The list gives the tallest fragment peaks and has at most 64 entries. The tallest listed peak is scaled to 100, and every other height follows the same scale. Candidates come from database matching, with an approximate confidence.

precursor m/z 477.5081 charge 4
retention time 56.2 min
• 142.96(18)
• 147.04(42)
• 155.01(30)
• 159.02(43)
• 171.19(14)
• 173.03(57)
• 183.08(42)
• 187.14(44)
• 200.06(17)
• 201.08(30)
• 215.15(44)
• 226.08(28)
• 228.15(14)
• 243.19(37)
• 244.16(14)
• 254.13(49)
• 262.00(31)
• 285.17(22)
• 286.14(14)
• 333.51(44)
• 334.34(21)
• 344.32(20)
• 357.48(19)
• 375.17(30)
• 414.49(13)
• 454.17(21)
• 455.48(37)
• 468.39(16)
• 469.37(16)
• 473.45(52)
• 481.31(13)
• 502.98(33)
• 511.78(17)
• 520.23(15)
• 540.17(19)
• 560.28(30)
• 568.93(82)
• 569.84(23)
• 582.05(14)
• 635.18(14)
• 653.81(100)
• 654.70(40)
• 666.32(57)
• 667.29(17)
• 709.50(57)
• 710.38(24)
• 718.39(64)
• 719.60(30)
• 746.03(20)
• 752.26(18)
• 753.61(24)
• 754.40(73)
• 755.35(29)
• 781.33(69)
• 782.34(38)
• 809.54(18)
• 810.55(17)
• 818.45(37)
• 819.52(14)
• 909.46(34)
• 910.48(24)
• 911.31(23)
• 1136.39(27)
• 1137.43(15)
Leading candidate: GTIEAEGINIKDYKLDK
Estimated probability: 99%
Modified residues: none; Chemical formula: C84H139N21O29; Monoisotopic mass: 1906.0048 Da; Mass error: -0.8 ppm; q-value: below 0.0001; Protein match: Copper amine oxidase domain protein (HMPREF0389_01225, D6GSY8); Residues: 473-489
Peak assignments:
• 142.96(18) = unassigned
• 147.04(42) = y1
• 155.01(30) = unassigned
• 159.02(43) = b2
• 171.19(14) = unassigned
• 173.03(57) = unassigned
• 183.08(42) = unassigned
• 187.14(44) = unassigned
• 200.06(17) = unassigned
• 201.08(30) = unassigned
• 215.15(44) = unassigned
• 226.08(28) = unassigned
• 228.15(14) = unassigned
• 243.19(37) = unassigned
• 244.16(14) = unassigned
• 254.13(49) = unassigned
• 262.00(31) = y2
• 285.17(22) = unassigned
• 286.14(14) = unassigned
• 333.51(44) = unassigned
• 334.34(21) = unassigned
• 344.32(20) = unassigned
• 357.48(19) = unassigned
• 375.17(30) = y3
• 414.49(13) = unassigned
• 454.17(21) = b5-H2O
• 455.48(37) = unassigned
• 468.39(16) = unassigned
• 469.37(16) = unassigned
• 473.45(52) = unassigned
• 481.31(13) = unassigned
• 502.98(33) = unassigned
• 511.78(17) = y8++ or b14+++
• 520.23(15) = unassigned
• 540.17(19) = unassigned
• 560.28(30) = unassigned
• 568.93(82) = y9++
• 569.84(23) = unassigned
• 582.05(14) = unassigned
• 635.18(14) = unassigned
• 653.81(100) = y11++
• 654.70(40) = unassigned
• 666.32(57) = y5
• 667.29(17) = y5 iso1
• 709.50(57) = unassigned
• 710.38(24) = unassigned
• 718.39(64) = y12++
• 719.60(30) = unassigned
• 746.03(20) = unassigned
• 752.26(18) = unassigned
• 753.61(24) = unassigned
• 754.40(73) = y13++
• 755.35(29) = unassigned
• 781.33(69) = y6
• 782.34(38) = y6 iso1
• 809.54(18) = y14-H2O++
• 810.55(17) = unassigned
• 818.45(37) = y14++
• 819.52(14) = unassigned
• 909.46(34) = y7
• 910.48(24) = y7 iso1
• 911.31(23) = unassigned
• 1136.39(27) = unassigned
• 1137.43(15) = unassigned

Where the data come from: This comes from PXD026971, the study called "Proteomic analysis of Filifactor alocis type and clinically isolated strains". The sample material stems from Filifactor alocis. The study compares the whole proteomes of a Filifactor alocis reference strain and nine clinical oral isolates by label-free quantification, in triplicate cultures per strain. Strains carrying the RTX toxin gene ftxA are compared with strains lacking it. Enzyme: trypsin. The spectra come from Orbitrap Fusion, and fragmentation was by HCD. Expect fragment mass errors of up to 0.5 m/z.